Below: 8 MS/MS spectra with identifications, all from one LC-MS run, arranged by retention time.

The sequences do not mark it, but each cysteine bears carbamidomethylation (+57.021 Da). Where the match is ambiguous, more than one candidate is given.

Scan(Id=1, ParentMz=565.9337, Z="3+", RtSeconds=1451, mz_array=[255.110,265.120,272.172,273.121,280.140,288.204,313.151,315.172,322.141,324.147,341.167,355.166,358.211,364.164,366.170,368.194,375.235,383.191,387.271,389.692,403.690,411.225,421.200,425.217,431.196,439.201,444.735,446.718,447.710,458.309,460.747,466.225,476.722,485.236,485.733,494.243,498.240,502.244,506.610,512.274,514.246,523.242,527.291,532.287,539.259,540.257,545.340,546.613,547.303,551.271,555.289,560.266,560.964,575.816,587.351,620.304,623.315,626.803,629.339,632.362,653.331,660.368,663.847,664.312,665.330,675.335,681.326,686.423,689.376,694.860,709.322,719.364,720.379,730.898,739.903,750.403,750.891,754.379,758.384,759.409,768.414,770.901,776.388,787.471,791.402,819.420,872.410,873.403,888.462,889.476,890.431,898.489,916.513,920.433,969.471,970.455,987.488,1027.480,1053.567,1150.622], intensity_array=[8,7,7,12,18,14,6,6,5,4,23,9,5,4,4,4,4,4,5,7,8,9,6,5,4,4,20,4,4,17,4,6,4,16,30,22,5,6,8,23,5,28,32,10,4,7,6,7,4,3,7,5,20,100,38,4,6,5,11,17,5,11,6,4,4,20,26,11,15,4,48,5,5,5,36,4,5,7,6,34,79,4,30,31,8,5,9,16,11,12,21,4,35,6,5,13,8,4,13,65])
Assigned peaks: 280.140 [b3]; 313.151 [internal PNT]; 355.166 [b6(2+)]; 366.170 [internal TYT]; 403.690 [b7(2+)]; 411.225 [y3]; 466.225 [b4]; 485.236 [y8-H2O(2+)]; 485.733 [y8-NH3(2+)]; 494.243 [y8(2+)]; 512.274 [y4]; 523.242 [b5]; 560.266 [p-NH3(3+)]; 675.335 [y5]; 681.326 [a6]; 709.322 [b6]; 758.384 [y6-H2O]; 776.388 [y6]; 872.410 [y7-H2O]; 873.403 [y7-NH3]; 890.431 [y7]; 920.433 [b8]; 969.471 [y8-H2O]; 970.455 [y8-NH3]; 987.488 [y8]
Potential peptides:
#1 AAHWGWPNTYTYTK: 99%
Protein: Long-chain-fatty-acid CoA ligase (MXAN_1528, Q1DC43) | Protein positions: 270-283 | Precursor neutral mass: 1694.779 Da

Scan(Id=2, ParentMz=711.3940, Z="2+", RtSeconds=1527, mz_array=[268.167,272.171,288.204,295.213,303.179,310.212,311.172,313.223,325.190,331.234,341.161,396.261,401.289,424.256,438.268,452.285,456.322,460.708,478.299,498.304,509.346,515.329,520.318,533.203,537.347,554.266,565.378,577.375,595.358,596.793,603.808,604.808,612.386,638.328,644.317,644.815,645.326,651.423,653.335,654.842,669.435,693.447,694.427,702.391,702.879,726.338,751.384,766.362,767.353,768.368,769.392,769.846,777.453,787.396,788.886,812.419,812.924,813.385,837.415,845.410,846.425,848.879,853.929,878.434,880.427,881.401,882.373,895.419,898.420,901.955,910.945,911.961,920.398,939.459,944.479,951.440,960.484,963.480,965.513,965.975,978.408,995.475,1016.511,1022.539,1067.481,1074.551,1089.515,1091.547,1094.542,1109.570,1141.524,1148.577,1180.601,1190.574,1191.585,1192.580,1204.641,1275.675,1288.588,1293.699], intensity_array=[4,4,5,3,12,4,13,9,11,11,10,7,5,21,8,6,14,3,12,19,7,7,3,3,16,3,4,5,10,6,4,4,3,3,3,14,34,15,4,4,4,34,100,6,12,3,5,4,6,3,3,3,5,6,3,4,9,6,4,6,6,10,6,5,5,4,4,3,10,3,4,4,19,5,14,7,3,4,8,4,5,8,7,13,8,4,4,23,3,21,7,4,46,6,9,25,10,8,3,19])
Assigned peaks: 295.213 [b3-H2O]; 313.223 [b3]; 331.234 [y3]; 478.299 [y4]; 577.375 [y5]; 702.391 [p-H2O(2+)]; 702.879 [p-NH3(2+)]; 777.453 [y7]; 845.410 [b9]; 944.479 [b10]; 965.513 [y9]; 1022.539 [y10]; 1091.547 [b11]; 1109.570 [y11]; 1180.601 [y12]; 1204.641 [b12]; 1275.675 [b13]; 1293.699 [y13]
Potential peptides:
#1 KLASGGMAEVFLAK: 99%
Precursor neutral mass: 1420.773 Da

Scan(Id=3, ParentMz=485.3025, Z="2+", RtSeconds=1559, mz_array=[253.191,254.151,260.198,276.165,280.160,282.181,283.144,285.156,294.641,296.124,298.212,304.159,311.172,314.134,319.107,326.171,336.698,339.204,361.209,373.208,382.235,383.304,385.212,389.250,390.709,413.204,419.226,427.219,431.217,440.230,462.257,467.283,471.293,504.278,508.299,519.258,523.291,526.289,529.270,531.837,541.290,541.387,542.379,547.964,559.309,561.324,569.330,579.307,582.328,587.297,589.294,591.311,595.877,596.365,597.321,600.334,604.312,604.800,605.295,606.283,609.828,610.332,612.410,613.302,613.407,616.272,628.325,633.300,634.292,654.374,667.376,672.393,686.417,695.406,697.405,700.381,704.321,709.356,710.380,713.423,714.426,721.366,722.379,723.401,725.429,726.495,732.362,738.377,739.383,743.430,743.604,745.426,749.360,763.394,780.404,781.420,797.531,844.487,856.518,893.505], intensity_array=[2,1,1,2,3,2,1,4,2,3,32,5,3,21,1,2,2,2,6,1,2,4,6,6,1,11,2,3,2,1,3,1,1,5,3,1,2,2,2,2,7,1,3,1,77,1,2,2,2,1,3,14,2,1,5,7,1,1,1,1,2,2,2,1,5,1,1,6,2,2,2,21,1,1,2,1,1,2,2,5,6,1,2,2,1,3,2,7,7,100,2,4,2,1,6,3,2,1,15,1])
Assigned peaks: 280.160 [y5(2+)]; 282.181 [internal ALP]; 296.124 [internal PTD-H2O]; 298.212 [b3]; 314.134 [internal PTD]; 336.698 [y6(2+)]; 361.209 [y3]; 413.204 [internal PTDV]; 427.219 [internal LPTD]; 462.257 [y4]; 559.309 [y5]; 672.393 [y6]; 743.430 [y7]; 856.518 [y8]
Potential peptides:
#1 LLALPTDVK: 99%
Protein: Chromosome-partitioning protein ParB (parB, Q1CVJ4) | Protein positions: 173-181 | Precursor neutral mass: 968.590 Da
Likely co-fragmented peptide: KLQTEIFSDLTR [z=3] - 276.165 [y2]; 389.250 [y3]; 471.293 [b4]; 504.278 [y4]; 591.311 [y5]; 600.334 [b5]; 713.423 [b6]; 738.377 [y6]

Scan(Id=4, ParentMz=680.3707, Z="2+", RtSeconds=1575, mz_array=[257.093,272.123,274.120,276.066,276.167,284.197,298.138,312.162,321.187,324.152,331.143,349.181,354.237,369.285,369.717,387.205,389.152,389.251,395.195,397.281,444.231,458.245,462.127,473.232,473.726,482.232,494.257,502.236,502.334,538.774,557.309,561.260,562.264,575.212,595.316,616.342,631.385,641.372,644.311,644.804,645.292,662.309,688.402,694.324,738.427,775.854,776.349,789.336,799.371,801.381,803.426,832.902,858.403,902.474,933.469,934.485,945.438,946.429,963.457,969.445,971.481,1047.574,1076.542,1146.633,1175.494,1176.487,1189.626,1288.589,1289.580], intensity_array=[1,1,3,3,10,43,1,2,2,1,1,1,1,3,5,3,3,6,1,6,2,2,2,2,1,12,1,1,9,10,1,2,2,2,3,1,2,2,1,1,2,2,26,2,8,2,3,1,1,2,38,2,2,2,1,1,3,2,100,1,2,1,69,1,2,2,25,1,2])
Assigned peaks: 274.120 [internal LC]; 276.066 [internal CD]; 276.167 [y2]; 284.197 [b3]; 369.285 [a4]; 387.205 [internal ILC]; 389.152 [internal LCD]; 389.251 [y3]; 397.281 [b4]; 462.127 [internal CDGE]; 473.232 [y8-H2O(2+)]; 482.232 [y8(2+)]; 502.236 [internal ILCD]; 502.334 [y4]; 538.774 [y9(2+)]; 557.309 [b5]; 595.316 [y10(2+)]; 688.402 [y6]; 803.426 [y7]; 858.403 [b8]; 945.438 [y8-H2O]; 946.429 [y8-NH3]; 963.457 [y8]; 971.481 [b9]; 1076.542 [y9]; 1189.626 [y10]
Potential peptides:
#1 AVILCDGELITR: 99%
Protein: Sigma-54 dependent DNA-binding reponse regulator Nla6 (nla6, Q1D552) | Protein positions: 370-381 | Precursor neutral mass: 1358.727 Da
Likely co-fragmented peptide: VGDTLYVIDEMHTPDSSR [z=3] - 272.123 [b3]; 349.181 [y3]; 561.260 [y5]; 662.309 [y6]; 799.371 [y7]

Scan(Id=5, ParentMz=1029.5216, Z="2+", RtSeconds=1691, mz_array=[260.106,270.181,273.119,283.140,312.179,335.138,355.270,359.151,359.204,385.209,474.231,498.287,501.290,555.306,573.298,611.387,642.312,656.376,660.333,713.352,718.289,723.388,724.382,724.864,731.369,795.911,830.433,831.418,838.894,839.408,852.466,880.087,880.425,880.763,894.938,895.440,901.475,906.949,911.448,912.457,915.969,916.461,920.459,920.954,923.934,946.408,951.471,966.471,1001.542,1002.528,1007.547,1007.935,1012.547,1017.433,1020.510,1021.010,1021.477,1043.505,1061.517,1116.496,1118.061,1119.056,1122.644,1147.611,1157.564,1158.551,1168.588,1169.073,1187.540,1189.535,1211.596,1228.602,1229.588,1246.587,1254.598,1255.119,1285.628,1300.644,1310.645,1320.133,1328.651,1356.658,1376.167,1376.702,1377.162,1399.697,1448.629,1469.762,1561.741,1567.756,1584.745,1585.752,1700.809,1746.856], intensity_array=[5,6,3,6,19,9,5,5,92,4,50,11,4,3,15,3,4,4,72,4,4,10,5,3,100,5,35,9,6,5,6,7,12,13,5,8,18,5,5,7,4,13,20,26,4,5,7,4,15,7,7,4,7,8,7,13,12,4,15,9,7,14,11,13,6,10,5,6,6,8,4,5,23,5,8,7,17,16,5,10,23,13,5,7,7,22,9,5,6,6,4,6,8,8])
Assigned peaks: 270.181 [b3]; 312.179 [y2]; 555.306 [y4]; 723.388 [y6]; 830.433 [b9]; 894.938 [y17(2+)]; 895.440 [y17(2+) 13C]; 901.475 [b10]; 951.471 [y18(2+)]; 1020.510 [p-H2O(2+)]; 1021.010 [p-NH3(2+)]; 1157.564 [y10]; 1211.596 [y11-NH3]; 1228.602 [y11]; 1285.628 [y12]; 1356.658 [y13]; 1469.762 [y14]; 1567.756 [y15-NH3]; 1746.856 [b18]
Potential peptides:
#1 GVIGFDLAGAEASFPAKDHR: 99%
Protein: adenosine deaminase (add, Q1DC52) | Protein positions: 165-184 | Precursor neutral mass: 2057.029 Da

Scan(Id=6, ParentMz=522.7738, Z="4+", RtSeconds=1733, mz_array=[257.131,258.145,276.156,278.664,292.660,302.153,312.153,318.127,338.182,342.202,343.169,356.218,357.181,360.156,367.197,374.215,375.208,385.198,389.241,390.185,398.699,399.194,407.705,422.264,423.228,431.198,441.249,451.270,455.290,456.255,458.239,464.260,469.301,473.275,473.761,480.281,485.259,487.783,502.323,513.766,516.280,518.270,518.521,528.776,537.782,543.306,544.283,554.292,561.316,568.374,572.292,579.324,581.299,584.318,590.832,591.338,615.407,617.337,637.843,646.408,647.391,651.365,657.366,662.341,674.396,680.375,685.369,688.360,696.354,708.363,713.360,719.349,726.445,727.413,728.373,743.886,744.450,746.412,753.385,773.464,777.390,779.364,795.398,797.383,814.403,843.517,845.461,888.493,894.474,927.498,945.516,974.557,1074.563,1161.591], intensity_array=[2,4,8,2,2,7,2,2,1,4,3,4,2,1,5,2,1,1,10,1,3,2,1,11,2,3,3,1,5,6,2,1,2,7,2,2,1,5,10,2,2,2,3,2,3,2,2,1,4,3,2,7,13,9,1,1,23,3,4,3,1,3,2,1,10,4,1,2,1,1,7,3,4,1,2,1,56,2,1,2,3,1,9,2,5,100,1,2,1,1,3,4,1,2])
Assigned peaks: 292.660 [b5(2+)]; 343.169 [b3]; 357.181 [b6(2+)]; 367.197 [y3]; 398.699 [b7-H2O(2+)]; 399.194 [b7-NH3(2+)]; 407.705 [b7(2+)]; 456.255 [b4]; 464.260 [y8-H2O(2+)]; 480.281 [y4]; 518.270 [p-H2O(4+)]; 518.521 [p-NH3(4+)]; 528.776 [y9-H2O(2+)]; 537.782 [y9(2+)]; 572.292 [b10(2+)]; 581.299 [y10(2+)]; 584.318 [b5]; 617.337 [y5]; 637.843 [y11(2+)]; 688.360 [y12(2+)]; 713.360 [b6]; 728.373 [y6-NH3]; 743.886 [y13-H2O(2+)]; 797.383 [b7-NH3]; 814.403 [b7]; 927.498 [b8]; 945.516 [y8]; 1074.563 [y9]; 1161.591 [y10]
Potential peptides:
#1 ARDIQETLSETVQHIYGK: 99%
Protein: NAD dependent epimerase/dehydratase family protein (MXAN_1527, Q1DC44) | Protein positions: 305-322 | Precursor neutral mass: 2087.066 Da
Likely co-fragmented peptide: AMVELLIEK [z=2] - 276.156 [y2]; 302.153 [b3]; 389.241 [y3]; 431.198 [b4]; 502.323 [y4]; 544.283 [b5]; 615.407 [y5]; 657.366 [b6]; 744.450 [y6]; 843.517 [y7]; 974.557 [y8]

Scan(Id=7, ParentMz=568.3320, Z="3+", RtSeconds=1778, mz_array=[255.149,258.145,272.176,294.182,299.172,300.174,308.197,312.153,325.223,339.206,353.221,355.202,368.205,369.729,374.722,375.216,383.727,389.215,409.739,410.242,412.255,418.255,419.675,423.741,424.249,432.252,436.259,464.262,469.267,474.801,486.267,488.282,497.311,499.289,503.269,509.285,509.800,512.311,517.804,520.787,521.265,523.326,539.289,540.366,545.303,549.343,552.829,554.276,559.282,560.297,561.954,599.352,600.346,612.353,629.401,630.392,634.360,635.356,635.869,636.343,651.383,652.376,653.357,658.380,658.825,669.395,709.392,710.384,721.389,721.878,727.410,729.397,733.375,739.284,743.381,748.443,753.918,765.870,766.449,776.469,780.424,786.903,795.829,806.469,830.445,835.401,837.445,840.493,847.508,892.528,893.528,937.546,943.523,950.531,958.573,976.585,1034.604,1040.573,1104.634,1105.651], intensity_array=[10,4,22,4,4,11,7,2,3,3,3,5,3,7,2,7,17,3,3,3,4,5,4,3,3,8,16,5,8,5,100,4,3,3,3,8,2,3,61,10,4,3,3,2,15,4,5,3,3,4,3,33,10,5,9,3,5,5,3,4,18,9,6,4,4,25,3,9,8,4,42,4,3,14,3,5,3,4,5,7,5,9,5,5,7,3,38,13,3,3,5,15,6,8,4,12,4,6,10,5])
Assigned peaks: 258.145 [b2]; 299.172 [internal LQG]; 308.197 [internal LPP]; 339.206 [internal PLQ]; 353.221 [b3-H2O]; 355.202 [y6-H2O(2+)]; 374.722 [b7-H2O(2+)]; 375.216 [b7-NH3(2+)]; 383.727 [b7(2+)]; 389.215 [y3]; 412.255 [internal LQGL]; 423.741 [b8-NH3(2+)]; 432.252 [b8(2+)]; 436.259 [internal PPLQ]; 486.267 [y4]; 499.289 [b4]; 509.285 [y9-NH3(2+)]; 517.804 [y9(2+)]; 539.289 [b5-NH3]; 549.343 [internal PPLQL]; 552.829 [b10(2+)]; 599.352 [y5]; 651.383 [b6-H2O]; 652.376 [b6-NH3]; 658.380 [y12-NH3(2+)]; 669.395 [b6]; 709.392 [y6-H2O]; 710.384 [y6-NH3]; 727.410 [y6]; 748.443 [b7-H2O]; 766.449 [b7]; 840.493 [y7]; 937.546 [y8]; 958.573 [b9-H2O]; 976.585 [b9]; 1034.604 [y9]; 1104.634 [b10]
Potential peptides:
#1 EKLQGLPPLQLPVDR: 99%
Protein: Non-ribosomal peptide synthase MxaA (MXAN_4525, Q1D3T0) | Protein positions: 271-285 | Precursor neutral mass: 1701.974 Da

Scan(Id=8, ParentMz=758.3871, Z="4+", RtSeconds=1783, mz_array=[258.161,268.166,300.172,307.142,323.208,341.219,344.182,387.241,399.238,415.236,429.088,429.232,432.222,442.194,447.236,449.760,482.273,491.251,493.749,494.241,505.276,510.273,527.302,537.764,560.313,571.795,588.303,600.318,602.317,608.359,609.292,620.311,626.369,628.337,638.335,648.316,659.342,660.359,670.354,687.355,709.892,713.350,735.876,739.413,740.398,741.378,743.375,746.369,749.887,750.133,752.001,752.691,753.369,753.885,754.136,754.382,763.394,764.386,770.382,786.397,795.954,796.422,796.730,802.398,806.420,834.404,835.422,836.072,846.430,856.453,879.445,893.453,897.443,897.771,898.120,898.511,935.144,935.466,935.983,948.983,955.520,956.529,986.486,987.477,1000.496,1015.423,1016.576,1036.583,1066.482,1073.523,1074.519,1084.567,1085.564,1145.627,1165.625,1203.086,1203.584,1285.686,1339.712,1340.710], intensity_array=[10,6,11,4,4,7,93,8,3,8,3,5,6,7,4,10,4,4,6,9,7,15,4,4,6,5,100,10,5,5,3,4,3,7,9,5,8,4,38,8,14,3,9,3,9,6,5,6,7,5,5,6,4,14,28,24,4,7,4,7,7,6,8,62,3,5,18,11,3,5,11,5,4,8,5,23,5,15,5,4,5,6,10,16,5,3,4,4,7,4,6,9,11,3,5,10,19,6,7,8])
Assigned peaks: 300.172 [y8(3+)]; 323.208 [b3-H2O]; 341.219 [b3]; 399.238 [internal VIW]; 432.222 [y4]; 442.194 [internal PSEQ]; 447.236 [y12(3+)]; 449.760 [y8(2+)]; 494.241 [internal NHEL]; 505.276 [y9-NH3(2+)]; 510.273 [b4-NH3]; 527.302 [b4]; 560.313 [y5]; 571.795 [b10-H2O(2+)]; 608.359 [b5-H2O]; 626.369 [b5]; 628.337 [b11-H2O(2+)]; 648.316 [internal PGNHEL]; 670.354 [y12(2+)]; 735.876 [y13(2+)]; 753.885 [p-H2O(4+)]; 754.136 [p-NH3(4+)]; 754.382 [p-NH3(4+) 13C]; 786.397 [y14(2+)]; 802.398 [y21(3+)]; 835.422 [y22(3+)]; 846.430 [b14(2+)]; 879.445 [y15(2+)]; 897.443 [y23(3+)]; 897.771 [y23(3+) 13C]; 898.511 [y8]; 935.144 [y24(3+)]; 935.983 [y16(2+)]; 1000.496 [y17(2+)]; 1203.086 [y21(2+)]; 1203.584 [y21(2+) 13C]; 1339.712 [y12]; 1340.710 [y12 13C]
Potential peptides:
#1 QVIWVPGNHELWTMPSEQPQLKGEAR: 99%
Protein: Ser/Thr protein phosphatase family protein (MXAN_6105, Q1CZD3) | Protein positions: 57-82 | Precursor neutral mass: 3029.519 Da
Likely co-fragmented peptide: ARTEGLDLVEISPMASPPVCK [z=3] - 307.142 [y2]; 600.318 [y5]; 687.355 [y6]; 743.375 [b7]; 856.453 [b8]; 955.520 [b9]; 986.486 [y9]; 1073.523 [y10]; 1084.567 [b10]

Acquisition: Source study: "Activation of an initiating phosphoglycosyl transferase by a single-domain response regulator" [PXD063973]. The origin of the sample is Myxococcus xanthus DK 1622. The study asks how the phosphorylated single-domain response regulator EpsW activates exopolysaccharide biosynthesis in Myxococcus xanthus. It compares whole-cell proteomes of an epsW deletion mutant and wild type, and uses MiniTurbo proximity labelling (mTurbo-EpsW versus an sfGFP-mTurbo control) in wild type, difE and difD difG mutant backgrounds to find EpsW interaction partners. Recorded for this sample: strain: DK1622 background; material: cells. Peptides were produced with trypsin as the protease. The peptide ions were fragmented by HCD; the mass spectrometer was Orbitrap Exploris 480.